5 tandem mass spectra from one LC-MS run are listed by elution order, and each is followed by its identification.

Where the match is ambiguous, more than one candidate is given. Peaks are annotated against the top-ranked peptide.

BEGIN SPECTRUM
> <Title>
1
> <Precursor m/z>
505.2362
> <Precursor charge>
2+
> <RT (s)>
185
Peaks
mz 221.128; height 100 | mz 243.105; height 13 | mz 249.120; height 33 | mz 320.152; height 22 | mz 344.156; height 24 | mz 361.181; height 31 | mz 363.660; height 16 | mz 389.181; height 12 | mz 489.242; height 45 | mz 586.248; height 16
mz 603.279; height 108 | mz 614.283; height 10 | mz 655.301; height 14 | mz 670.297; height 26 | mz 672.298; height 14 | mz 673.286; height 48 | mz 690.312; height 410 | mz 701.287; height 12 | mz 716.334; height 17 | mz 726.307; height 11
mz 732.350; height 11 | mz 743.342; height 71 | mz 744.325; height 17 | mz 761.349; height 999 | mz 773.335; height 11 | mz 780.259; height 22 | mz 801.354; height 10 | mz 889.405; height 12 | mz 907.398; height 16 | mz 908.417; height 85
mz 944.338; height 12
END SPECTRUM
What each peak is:
* 361.181 = y3 +GER
* 489.242 = y4 +Q
* 603.279 = y5 +N
* 690.312 = y6 +S
* 761.349 = y7 +A
* 908.417 = y8 +F
* 249.120 = b2 +TF
* 344.156 = y3-NH3
* 672.298 = y6-H2O
* 673.286 = y6-NH3
* 743.342 = y7-H2O
* 744.325 = y7-NH3
* 389.181 = b4-H2O
* 221.128 = a2
* 243.105 = internal NQ
Leading candidate: TFASNQGER
Probability correct: 0.99
Other contenders: none found
Precursor mass error: -4.6 ppm
Explained intensity: 89%
Observed mass: 1008.458 Da

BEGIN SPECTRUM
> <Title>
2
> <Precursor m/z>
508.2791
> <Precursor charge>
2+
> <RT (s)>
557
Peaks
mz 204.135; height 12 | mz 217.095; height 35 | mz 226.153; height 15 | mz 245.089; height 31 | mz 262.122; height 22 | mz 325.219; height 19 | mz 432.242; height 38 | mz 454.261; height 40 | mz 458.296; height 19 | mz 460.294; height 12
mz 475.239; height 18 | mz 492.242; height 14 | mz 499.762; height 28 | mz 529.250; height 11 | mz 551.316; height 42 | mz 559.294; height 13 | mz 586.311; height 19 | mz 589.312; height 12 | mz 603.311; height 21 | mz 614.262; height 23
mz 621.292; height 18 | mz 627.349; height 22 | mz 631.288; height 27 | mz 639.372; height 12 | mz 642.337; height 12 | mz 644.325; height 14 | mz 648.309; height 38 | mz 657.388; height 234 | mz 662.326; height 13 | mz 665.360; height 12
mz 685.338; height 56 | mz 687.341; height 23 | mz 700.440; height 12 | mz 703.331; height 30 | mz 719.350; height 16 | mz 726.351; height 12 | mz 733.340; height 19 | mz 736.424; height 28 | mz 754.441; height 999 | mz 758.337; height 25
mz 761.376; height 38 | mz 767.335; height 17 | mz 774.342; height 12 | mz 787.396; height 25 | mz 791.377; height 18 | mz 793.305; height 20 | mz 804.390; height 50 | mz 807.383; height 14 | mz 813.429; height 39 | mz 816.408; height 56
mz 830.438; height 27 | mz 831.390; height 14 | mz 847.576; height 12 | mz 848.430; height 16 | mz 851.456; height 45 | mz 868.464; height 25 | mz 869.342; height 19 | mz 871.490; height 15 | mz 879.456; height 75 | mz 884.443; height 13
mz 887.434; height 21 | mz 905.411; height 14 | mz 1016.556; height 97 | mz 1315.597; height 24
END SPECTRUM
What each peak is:
* 204.135 = y2 +GK
* 432.242 = y4 +VE
* 657.388 = y6 +PK
* 754.441 = y7 +P
* 639.372 = y6-H2O
* 736.424 = y7-H2O
* 851.456 = y8-NH3
* 245.089 = b2-NH3
* 499.762 = parent-NH3++
* 226.153 = internal PK
* 325.219 = internal PKV
* 454.261 = internal PKVE
* 551.316 = internal PPKVE
Leading candidate: FNPPKVEGK
Probability correct: 0.95
Other contenders: none found
Precursor mass error: -6.1 ppm
Explained intensity: 56%
Observed mass: 1014.544 Da

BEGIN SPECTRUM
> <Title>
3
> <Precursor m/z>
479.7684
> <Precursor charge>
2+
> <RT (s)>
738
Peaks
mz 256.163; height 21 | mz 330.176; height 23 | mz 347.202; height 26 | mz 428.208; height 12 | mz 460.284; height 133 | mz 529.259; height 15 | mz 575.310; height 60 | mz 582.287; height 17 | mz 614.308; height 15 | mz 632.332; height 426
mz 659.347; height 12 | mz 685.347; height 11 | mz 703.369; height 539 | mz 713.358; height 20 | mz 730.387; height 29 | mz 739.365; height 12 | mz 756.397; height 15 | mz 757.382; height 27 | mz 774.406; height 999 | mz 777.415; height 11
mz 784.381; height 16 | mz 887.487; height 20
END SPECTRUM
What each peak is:
* 347.202 = y3 +TAR
* 460.284 = y4 +L
* 575.310 = y5 +D
* 632.332 = y6 +G
* 703.369 = y7 +A
* 774.406 = y8 +A
* 887.487 = y9 +L
* 256.163 = b3 +ALA
* 330.176 = y3-NH3
* 756.397 = y8-H2O
* 757.382 = y8-NH3
Leading candidate: ALAAGDLTAR
Probability correct: 0.99
Other contenders: none found
Precursor mass error: -2.2 ppm
Explained intensity: 93%
Observed mass: 957.522 Da

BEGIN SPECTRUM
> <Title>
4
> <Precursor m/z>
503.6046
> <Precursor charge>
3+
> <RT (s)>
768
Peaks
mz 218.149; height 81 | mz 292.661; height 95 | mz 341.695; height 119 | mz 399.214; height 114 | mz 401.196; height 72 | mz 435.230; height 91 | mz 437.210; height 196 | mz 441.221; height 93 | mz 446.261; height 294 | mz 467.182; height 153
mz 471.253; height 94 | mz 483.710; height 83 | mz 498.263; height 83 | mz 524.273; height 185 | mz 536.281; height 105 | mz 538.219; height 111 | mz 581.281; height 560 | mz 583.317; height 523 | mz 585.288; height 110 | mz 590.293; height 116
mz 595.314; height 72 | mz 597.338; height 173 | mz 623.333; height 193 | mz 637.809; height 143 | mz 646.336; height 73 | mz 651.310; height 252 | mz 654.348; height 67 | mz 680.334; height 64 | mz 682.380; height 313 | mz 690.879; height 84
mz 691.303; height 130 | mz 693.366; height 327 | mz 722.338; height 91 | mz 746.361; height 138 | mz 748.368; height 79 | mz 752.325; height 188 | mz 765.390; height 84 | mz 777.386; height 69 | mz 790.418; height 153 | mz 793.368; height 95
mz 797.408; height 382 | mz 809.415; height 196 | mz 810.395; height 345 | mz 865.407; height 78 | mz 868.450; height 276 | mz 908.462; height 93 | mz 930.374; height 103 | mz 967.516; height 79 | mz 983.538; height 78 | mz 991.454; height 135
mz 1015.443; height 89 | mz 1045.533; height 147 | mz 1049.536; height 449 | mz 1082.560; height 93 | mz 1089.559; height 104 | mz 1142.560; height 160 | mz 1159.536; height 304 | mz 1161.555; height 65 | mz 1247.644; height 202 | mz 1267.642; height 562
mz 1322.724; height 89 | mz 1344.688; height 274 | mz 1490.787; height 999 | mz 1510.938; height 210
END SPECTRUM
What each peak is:
* 218.149 = y2 +AK
* 446.261 = y4 +DI
* 583.317 = y5 +H
* 682.380 = y6 +V
* 341.695 = y6++
* 797.408 = y7 +D
* 399.214 = y7++
* 868.450 = y8 +A
* 967.516 = y9 +V
* 1082.560 = y10 +D
* 1267.642 = y12 +GK
* 690.879 = y13++ +L
* 646.336 = b12++
* 524.273 = b5-H2O
* 809.415 = b8-H2O
* 810.395 = b8-NH3
* 1045.533 = b10-H2O
* 1161.555 = b11-NH3
* 581.281 = b11-NH3++
* 1344.688 = b13-H2O
* 437.210 = internal HDIA
Leading candidate: QLGKDVADVHDIAK
Probability correct: 0.99
Other contenders: none found
Precursor mass error: -5.0 ppm
Explained intensity: 43%
Observed mass: 1507.792 Da

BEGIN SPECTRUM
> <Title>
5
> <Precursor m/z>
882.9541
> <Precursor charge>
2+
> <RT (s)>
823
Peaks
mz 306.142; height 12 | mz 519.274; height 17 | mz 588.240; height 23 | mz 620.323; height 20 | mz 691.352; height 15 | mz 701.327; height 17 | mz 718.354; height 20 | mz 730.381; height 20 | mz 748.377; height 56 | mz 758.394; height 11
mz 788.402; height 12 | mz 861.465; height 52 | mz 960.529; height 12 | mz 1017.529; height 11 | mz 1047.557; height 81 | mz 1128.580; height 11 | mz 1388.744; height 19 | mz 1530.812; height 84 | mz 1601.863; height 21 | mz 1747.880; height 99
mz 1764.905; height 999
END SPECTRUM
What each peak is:
* 519.274 = y4
* 620.323 = y5 +T
* 691.352 = y6 +A
* 748.377 = y7 +G
* 861.465 = y8 +I
* 960.529 = y9 +V
* 1047.557 = y10 +S
* 1388.744 = y13 +NNL
* 730.381 = y14++ +A
* 1530.812 = y15 +A
* 1601.863 = y16 +A
* 306.142 = b3 +YAA
* 718.354 = b7
* 1017.529 = b10 +SVI
* 588.240 = b6-NH3
* 701.327 = b7-NH3
* 1128.580 = b12-NH3
* 1764.905 = parent
Leading candidate: YAAANNLSVIGATKEDK
Probability correct: 0.99
Other contenders: none found
Precursor mass error: -6.6 ppm
Explained intensity: 92%
Observed mass: 1763.894 Da

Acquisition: Protein cleavage by trypsin. Mass spectrometer used: timsTOF Pro.